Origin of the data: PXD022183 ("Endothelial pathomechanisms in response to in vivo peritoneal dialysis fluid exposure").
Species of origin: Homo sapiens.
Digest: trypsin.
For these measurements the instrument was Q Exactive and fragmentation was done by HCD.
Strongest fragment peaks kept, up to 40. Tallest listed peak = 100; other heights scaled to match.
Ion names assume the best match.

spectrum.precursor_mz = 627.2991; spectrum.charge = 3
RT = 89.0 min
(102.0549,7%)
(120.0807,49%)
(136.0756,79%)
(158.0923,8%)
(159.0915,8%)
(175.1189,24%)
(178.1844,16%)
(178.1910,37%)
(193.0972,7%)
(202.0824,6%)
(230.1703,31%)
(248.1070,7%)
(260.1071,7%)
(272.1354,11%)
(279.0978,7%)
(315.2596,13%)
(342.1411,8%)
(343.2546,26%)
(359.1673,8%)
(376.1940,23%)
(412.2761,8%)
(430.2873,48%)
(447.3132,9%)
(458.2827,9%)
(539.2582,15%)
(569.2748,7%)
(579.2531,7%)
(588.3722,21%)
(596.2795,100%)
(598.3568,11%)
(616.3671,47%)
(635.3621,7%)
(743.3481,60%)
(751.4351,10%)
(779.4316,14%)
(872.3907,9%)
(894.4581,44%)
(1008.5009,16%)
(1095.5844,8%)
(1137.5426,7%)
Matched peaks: 596.2795 [y5] | 136.0756 [Y immonium] | 743.3481 [y6] | 120.0807 [F immonium] | 430.2873 [b2] | 616.3671 [b3] | 894.4581 [b5] | 230.1703 [whole tag] | 343.2546 [b1] | 175.1189 [y1] | 376.1940 [y3] | 588.3722 [a3] | 1008.5009 [b6] | 539.2582 [y4] | 779.4316 [b4] | 315.2596 [a1] | 598.3568 [b3-H2O] | 272.1354 [y2-NH3] | 751.4351 [a4] | 872.3907 [y7] | 412.2761 [b2-H2O] | 359.1673 [y3-NH3] | 158.0923 [y1-NH3] | 159.0915 [W immonium] | 279.0978 [internal YD] | 1137.5426 [b7] | 102.0549 [E immonium] | 579.2531 [y5-NH3] | 202.0824 [internal SN]
What it could be:
- [+229.1629]-ISWYDNEFGYSNR (99%)
Calculated mass: 1878.8740 Da
Matched intensity: 85%
Backbone bonds with an ion: 11 of 12
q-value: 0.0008
Source protein: Glyceraldehyde-3-phosphate dehydrogenase (GAPDH, P04406)
Residues: 311-323
Species: Homo sapiens
Peptide ends: one end was not made by the enzyme